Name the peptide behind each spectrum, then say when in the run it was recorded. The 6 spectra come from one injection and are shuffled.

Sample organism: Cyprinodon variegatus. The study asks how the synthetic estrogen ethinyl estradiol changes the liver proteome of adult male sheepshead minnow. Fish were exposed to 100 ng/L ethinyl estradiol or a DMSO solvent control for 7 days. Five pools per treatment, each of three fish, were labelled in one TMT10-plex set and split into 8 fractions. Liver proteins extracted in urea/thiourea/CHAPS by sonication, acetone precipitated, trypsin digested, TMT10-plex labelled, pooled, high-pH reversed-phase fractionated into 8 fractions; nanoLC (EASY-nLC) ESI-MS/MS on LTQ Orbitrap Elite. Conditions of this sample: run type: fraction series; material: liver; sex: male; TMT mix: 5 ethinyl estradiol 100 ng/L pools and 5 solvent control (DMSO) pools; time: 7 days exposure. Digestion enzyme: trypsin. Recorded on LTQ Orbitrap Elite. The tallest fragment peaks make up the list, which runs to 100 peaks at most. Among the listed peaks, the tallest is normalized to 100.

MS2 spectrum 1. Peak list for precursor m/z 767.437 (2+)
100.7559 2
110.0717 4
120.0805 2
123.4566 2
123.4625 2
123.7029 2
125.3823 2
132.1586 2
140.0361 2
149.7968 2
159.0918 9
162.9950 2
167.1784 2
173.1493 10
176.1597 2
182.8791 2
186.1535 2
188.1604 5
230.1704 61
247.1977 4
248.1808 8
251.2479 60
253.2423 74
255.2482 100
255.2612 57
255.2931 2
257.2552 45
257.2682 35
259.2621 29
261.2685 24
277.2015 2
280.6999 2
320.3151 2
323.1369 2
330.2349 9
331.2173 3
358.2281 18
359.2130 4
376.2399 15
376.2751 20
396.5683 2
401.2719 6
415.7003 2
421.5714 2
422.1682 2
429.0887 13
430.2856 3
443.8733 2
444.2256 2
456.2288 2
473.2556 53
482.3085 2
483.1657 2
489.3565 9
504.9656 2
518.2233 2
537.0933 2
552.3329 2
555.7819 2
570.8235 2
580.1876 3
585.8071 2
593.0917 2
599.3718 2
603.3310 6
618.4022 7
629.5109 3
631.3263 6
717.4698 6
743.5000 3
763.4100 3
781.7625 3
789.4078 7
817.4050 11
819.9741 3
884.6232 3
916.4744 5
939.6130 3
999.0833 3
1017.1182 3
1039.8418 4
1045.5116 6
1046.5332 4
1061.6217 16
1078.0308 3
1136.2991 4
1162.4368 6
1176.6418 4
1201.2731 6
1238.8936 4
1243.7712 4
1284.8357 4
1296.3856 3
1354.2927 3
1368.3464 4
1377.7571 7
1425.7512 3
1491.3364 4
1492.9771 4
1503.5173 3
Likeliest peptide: (tmt)-QN(deam)GTWVELK(tmt)
Reliability: 99%
Ions assigned:
immonium W	159.0918
cleaved tag	230.1704
a1	330.2349
b1	358.2281
y1	376.2751
b2-17	456.2288
b2	473.2556
y2	489.3565
a4	603.3310
y3	618.4022
b4	631.3263
y4	717.4698
a5	789.4078
b5	817.4050
b6	916.4744
b7	1045.5116
y7	1061.6217
y8	1176.6418
RT: 120.2 min

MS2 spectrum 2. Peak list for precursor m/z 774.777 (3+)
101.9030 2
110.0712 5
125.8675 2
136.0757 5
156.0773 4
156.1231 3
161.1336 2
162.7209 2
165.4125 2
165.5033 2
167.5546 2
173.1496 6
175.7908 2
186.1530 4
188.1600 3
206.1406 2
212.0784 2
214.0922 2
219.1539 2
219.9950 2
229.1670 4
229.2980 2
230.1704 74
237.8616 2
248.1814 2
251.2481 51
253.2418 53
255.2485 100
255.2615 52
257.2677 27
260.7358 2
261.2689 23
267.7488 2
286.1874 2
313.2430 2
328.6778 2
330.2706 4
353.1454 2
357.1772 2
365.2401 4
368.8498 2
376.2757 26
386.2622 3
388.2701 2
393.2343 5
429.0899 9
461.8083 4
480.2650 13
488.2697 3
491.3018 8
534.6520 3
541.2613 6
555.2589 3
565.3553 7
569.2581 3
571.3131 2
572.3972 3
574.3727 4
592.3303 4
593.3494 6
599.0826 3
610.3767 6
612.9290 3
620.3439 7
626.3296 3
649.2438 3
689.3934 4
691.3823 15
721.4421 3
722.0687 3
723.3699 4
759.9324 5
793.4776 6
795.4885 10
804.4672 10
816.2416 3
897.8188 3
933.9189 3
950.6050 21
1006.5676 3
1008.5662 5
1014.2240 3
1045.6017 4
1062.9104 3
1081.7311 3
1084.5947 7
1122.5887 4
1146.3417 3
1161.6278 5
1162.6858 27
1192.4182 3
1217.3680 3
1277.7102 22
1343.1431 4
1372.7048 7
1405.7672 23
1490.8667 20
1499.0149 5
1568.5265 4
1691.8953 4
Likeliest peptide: (tmt)-YSLK(tmt)PN(deam)DQILAEDK(tmt)
Reliability: 98%
Ions assigned:
immonium Y	136.0757
cleaved tag	230.1704
internal DQI	357.1772
a1	365.2401
y1	376.2757
b1	393.2343
b2	480.2650
y2	491.3018
a3	565.3553
internal PN(deam)DQI	569.2581
b3	593.3494
y3	620.3439
y4	691.3823
b9^2	759.9324
y5	804.4672
b4	950.6050
y7	1045.6017
b6	1162.6858
b7	1277.7102
y10	1372.7048
b8	1405.7672
RT: 115.1 min

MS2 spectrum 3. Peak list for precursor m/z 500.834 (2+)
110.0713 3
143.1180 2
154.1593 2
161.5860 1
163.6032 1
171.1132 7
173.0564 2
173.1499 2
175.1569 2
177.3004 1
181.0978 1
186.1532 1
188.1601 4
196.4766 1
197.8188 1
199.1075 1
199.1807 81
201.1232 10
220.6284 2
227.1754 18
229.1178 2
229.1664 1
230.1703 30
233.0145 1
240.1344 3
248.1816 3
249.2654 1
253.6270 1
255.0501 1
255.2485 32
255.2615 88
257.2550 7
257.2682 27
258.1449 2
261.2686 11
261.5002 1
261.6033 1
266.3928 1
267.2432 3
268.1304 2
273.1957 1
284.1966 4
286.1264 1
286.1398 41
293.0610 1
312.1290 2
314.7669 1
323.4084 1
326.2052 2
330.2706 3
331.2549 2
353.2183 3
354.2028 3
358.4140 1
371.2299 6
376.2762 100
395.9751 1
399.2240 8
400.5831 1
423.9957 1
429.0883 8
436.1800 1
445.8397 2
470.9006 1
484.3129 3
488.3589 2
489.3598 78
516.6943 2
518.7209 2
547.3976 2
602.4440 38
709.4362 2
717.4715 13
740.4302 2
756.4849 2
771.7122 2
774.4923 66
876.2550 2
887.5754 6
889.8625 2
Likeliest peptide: LLGDLIK(tmt)
Reliability: 99%
Ions assigned:
internal LG-28	143.1180
internal LG	171.1132
internal GD	173.0564
a2	199.1807
internal DL-28	201.1232
b2	227.1754
internal DL	229.1178
cleaved tag	230.1703
b3	284.1966
internal LGD	286.1398
a4	371.2299
y1	376.2762
b4	399.2240
y2	489.3598
y3	602.4440
y4	717.4715
y5-18	756.4849
y5	774.4923
y6	887.5754
RT: 113.9 min

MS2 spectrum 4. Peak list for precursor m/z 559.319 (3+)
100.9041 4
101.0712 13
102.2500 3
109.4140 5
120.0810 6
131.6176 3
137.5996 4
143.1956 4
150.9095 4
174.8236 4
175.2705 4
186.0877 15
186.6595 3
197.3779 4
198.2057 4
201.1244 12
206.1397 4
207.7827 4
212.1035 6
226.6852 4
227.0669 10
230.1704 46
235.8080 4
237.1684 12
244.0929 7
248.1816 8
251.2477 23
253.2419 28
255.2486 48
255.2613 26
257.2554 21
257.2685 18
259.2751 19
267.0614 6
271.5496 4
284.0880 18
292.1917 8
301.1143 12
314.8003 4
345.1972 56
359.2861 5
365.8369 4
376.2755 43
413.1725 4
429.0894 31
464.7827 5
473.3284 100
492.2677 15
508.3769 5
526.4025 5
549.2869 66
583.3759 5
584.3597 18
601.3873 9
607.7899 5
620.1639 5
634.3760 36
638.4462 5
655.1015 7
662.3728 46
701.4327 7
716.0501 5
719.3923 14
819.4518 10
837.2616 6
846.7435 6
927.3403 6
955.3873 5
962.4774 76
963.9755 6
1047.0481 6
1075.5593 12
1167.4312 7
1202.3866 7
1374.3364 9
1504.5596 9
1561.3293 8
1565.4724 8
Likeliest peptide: (tmt)-N(deam)FGIGQDIQPK(tmt)
Reliability: 99%
Ions assigned:
immonium Q	101.0712
immonium F	120.0810
internal GQ	186.0877
cleaved tag	230.1704
y2^2	237.1684
internal QD	244.0929
internal GQD	301.1143
b1	345.1972
y1	376.2755
y2	473.3284
b2	492.2677
b3	549.2869
y3-18	583.3759
y3-17	584.3597
y3	601.3873
a4	634.3760
b4	662.3728
b5	719.3923
b7	962.4774
b8	1075.5593
RT: 122.2 min

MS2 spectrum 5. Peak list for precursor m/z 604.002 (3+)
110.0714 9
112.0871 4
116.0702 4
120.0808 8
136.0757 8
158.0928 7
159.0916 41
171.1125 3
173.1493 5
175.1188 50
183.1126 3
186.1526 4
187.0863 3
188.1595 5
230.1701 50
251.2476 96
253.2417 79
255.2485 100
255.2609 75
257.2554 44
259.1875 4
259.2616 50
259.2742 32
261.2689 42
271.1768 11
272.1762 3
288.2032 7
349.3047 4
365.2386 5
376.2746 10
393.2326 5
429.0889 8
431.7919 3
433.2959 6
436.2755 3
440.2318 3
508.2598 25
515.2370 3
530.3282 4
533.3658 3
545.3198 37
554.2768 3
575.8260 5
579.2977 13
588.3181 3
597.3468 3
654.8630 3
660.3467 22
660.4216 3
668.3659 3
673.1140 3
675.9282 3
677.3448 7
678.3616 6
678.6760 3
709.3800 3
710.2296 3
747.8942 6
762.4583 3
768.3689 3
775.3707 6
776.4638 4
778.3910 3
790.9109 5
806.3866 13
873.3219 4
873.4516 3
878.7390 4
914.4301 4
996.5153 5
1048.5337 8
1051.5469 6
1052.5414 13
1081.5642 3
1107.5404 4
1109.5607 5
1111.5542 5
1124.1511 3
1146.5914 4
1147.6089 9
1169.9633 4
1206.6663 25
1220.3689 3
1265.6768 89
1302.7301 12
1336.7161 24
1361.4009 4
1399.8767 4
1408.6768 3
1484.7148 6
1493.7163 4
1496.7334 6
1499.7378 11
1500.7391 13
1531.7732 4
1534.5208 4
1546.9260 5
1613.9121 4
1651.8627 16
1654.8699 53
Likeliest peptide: (tmt)-YDAVK(tmt)DDAWLR
Reliability: 99%
Ions assigned:
immonium R-17	112.0871
immonium Y	136.0757
y1-17	158.0928
immonium W	159.0916
y1	175.1188
cleaved tag	230.1701
y2-17	271.1768
y2	288.2032
a1	365.2386
b1	393.2326
b2	508.2598
y4	545.3198
b6^2	575.8260
b3	579.2977
internal K(tmt)DD	588.3181
y5	660.3467
b4	678.3616
y10^2	709.3800
y6	775.3707
b7	1265.6768
y9	1302.7301
b8	1336.7161
RT: 110.6 min

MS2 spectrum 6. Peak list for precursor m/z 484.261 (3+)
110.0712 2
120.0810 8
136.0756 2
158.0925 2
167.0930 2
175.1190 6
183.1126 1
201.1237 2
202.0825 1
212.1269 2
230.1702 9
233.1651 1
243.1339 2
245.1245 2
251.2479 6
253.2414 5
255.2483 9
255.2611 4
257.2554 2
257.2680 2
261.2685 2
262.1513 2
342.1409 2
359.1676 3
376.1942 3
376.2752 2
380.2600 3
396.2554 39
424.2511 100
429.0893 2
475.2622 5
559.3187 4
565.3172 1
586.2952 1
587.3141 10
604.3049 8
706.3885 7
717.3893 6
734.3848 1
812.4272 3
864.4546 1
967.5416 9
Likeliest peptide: (tmt)-H(cam)YFIEVNSR
Reliability: 90%
Ions assigned:
immonium H	110.0712
immonium F	120.0810
immonium Y	136.0756
y1-17	158.0925
y1	175.1190
internal NS	202.0825
cleaved tag	230.1702
internal IE	243.1339
y2-17	245.1245
y2	262.1513
y3-17	359.1676
y3	376.1942
a1	396.2554
b1	424.2511
y4	475.2622
a2	559.3187
y5-18	586.2952
b2	587.3141
y5	604.3049
a3	706.3885
y6	717.3893
b3	734.3848
y7	864.4546
RT: 77.4 min